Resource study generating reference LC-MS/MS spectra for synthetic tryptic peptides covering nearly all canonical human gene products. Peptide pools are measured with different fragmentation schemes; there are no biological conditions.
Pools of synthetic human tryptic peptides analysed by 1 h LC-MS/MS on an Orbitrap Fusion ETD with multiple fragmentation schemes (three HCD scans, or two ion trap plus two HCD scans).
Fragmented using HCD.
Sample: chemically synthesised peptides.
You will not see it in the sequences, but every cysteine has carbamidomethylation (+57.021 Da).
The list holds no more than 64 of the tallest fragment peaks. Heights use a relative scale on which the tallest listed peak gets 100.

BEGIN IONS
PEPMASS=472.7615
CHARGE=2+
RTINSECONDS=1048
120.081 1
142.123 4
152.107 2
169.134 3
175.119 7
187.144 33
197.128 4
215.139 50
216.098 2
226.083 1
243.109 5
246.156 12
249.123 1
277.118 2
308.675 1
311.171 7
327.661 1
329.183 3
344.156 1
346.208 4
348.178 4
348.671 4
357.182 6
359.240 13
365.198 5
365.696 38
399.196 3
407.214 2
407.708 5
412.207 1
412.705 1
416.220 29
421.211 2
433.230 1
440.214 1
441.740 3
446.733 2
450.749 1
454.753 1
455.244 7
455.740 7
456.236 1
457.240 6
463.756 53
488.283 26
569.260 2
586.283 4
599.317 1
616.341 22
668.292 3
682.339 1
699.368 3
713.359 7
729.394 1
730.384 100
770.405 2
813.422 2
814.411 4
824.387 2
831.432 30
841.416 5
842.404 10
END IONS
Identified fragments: 175.119 -> y(1)+; 187.144 -> a(2)+; 197.128 -> b(2)-H2O+; 215.139 -> b(2)+; 216.098 -> internal-TN; 243.109 -> internal-NQ; 246.156 -> y(2)+; 308.675 -> y(5)++; 311.171 -> b(3)-H2O+; 329.183 -> b(3)+; 344.156 -> internal-TNQ; 357.182 -> y(6)-NH3++; 359.240 -> y(3)+; 365.696 -> y(6)++; 407.214 -> y(7)-H2O++; 407.708 -> y(7)-NH3++; 416.220 -> y(7)++; 440.214 -> b(4)-NH3+; 457.240 -> b(4)+; 463.756 -> prec-H2O++; 488.283 -> y(4)+; 569.260 -> b(5)-NH3+; 586.283 -> b(5)+; 599.317 -> y(5)-NH3+; 616.341 -> y(5)+; 682.339 -> b(6)-NH3+; 699.368 -> b(6)+; 713.359 -> y(6)-NH3+; 730.384 -> y(6)+; 770.405 -> b(7)+; 813.422 -> y(7)-H2O+; 814.411 -> y(7)-NH3+; 831.432 -> y(7)+
First choice: LTNQELAR
ID confidence: 99%
Modified residues: none
Elemental formula: C39H69N13O14
Theoretical neutral mass: 943.5087 Da
Intensity explained: 85%
Order not shown by the fragments: none